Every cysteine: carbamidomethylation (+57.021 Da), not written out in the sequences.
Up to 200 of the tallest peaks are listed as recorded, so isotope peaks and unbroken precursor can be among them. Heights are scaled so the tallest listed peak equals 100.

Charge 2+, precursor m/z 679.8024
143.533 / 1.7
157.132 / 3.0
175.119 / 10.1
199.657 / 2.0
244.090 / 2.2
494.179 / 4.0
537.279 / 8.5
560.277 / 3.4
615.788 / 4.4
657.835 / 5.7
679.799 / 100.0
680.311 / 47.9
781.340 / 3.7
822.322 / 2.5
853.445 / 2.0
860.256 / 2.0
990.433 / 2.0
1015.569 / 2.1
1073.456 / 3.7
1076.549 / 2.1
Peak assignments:
* 175.12 = y1
* 537.28 = y4
* 679.80 = p(2+)
* 781.34 = y6
* 822.32 = b6
* 1073.46 = y8
Likeliest peptide: ERYEEDNFTR
Conf.: 90%
Competing matches: nothing close
Precursor mass error: +0.3 ppm | Explained intensity: 60% | Bond coverage: 4 of 9 | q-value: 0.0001 | Source protein: LiPid Depleted (lpd-2, Q8IG68) | Protein positions: 223-232 | Species: Caenorhabditis elegans | Observed mass: 1357.590 Da | Order taken from the database: E1-R2, Y3-E4, E5-D6, N7-T9

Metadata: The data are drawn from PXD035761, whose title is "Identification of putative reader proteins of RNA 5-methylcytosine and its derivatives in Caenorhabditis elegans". This one is from Caenorhabditis elegans. Recorded for this sample: material: whole worm lysate, RNA bait pulldown; time: gravid adult; medium: NGM plates with E. coli HB101. The peptides result from digestion with trypsin. Data acquired on Q Exactive. Charge deconvolution was applied to those fragments whose charge was readable.